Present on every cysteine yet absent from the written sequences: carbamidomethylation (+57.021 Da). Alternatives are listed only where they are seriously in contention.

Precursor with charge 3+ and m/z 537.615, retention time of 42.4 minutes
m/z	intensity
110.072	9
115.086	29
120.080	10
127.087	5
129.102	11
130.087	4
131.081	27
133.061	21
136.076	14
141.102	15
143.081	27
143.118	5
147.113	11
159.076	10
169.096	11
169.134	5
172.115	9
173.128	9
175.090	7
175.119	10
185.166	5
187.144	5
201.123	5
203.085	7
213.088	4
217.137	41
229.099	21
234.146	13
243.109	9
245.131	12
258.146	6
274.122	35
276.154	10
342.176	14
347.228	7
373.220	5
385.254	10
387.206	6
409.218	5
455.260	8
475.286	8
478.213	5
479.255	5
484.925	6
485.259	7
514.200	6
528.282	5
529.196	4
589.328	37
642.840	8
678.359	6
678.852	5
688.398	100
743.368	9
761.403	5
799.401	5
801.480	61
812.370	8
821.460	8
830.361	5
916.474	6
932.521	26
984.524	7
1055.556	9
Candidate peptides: {"SAPATQAYGHEIPLR": 0.90}
Chemical formula: C71H111N21O22 | Explained intensity: 17% | Bond coverage: 8 of 14 | Protein: Tensin-1 (TNS1, Q9HBL0) | Termini: one end was not made by the enzyme | Stretches of unproven order: S1-A2, T5-Q6, G9-I12, P13-L14
Interpreted peaks:
y1	175.119
y3	385.254
y7	821.460
y8	984.524
y9	1055.556
y9 2+	528.282
y11 2+	642.840
y12 2+	678.359
y13 3+	484.925
b2	159.076
b9-NH3	830.361
a2	131.081
imm H	110.072
imm Y	136.076
y13 3+ isotope	485.259

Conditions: Material from Homo sapiens was analysed. Experimental condition: material: laser-microdissected kidney biopsy tissue (FFPE); clinical group: idiopathic nephrotic syndrome. Cleavage enzyme: trypsin. Recorded with HCD fragmentation (instrument: Orbitrap Exploris 480).